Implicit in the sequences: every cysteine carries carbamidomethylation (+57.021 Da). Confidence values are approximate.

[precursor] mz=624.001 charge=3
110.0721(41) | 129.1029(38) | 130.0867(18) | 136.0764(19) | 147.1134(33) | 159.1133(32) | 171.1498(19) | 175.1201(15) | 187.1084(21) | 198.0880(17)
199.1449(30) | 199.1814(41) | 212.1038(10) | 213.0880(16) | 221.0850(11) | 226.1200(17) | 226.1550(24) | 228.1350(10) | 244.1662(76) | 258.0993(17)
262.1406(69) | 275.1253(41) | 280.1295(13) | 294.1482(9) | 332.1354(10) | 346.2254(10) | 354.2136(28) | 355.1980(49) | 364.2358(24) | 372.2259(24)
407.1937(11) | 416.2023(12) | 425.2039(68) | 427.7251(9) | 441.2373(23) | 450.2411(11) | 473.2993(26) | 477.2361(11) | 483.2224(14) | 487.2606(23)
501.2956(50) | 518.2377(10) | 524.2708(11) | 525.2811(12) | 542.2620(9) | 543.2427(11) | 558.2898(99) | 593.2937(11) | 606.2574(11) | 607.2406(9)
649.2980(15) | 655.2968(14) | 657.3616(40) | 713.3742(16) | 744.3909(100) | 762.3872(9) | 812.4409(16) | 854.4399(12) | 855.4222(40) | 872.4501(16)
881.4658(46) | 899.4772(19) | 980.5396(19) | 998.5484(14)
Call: LIHHPDVSVQSVADQPK, 0.99
Share of listed intensity explained: 69% | Backbone bonds with an ion: 12 of 16 | Taxon: Homo sapiens | Observed mass: 1868.981 Da
Fragment assignments:
744.3909  y7
558.2898  y5
244.1662  y2
501.2956  b4
355.1980  y3-NH3
881.4658  b8-H2O
110.0721  immonium H
199.1814  a2
275.1253  internal-HH
657.3616  y6
855.4222  y8-NH3
129.1029  y1-H2O
147.1134  y1
159.1133  internal-VS-CO
354.2136  y3-H2O
473.2993  a4
226.1550  y2-H2O
364.2358  b3
372.2259  y3
441.2373  b8-H2O++
187.1084  internal-VS
899.4772  b8
980.5396  b9-H2O
130.0867  y1-NH3
226.1200  internal-QP
713.3742  b6
812.4409  b7
213.0880  internal-PD
872.4501  y8
998.5484  b9
854.4399  y8-H2O
450.2411  b8++
346.2254  b3-H2O
228.1350  internal-VQ
427.7251  y8-H2O++

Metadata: The sample originates from Homo sapiens. Protein cleavage by trypsin. Fragmentation method: HCD.